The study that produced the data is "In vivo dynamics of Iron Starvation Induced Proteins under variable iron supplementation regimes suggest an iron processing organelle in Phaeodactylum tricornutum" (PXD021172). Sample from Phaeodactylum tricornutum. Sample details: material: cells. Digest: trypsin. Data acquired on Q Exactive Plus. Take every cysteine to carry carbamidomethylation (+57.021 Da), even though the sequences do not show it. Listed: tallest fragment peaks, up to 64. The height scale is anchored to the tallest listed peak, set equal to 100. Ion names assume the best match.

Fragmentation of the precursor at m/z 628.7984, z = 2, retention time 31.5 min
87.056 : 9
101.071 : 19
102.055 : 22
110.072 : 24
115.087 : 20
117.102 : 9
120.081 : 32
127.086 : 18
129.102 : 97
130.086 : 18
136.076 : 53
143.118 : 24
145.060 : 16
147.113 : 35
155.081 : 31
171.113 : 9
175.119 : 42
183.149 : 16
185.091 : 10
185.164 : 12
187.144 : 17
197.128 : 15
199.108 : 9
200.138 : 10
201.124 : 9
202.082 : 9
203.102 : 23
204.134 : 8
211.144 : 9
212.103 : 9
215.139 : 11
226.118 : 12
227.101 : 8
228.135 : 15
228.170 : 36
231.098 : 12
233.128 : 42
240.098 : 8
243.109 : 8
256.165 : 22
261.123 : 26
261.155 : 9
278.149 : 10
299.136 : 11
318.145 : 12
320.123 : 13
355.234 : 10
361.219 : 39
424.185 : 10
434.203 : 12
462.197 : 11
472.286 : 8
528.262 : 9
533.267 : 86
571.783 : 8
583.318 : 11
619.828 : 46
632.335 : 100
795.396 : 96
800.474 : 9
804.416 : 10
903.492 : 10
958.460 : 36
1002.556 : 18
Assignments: imm. Y 136.076; b2 145.060; y1 175.119; b3 202.082; GGP internal 212.103; b4 299.136; GPY internal 318.145; y3 361.219; PYY internal 424.185; a5 434.203; b5 462.197; y9++ 528.262; y5 533.267; y6 632.335; y7 795.396; y8 958.460
Potential peptides:
- SGGPYYVGDVSR | secure
PTMs: none | Formula: C55H81N15O19 | Precursor mass error: -0.8 ppm | From protein: Prolyl 4-hydroxylase alpha subunit domain-containing protein (PHATRDRAFT_31846, B7FPI2) | Observed mass: 1255.582 Da | Order not fixed by the main ion series: S1-G2, G8-D9, V10-S11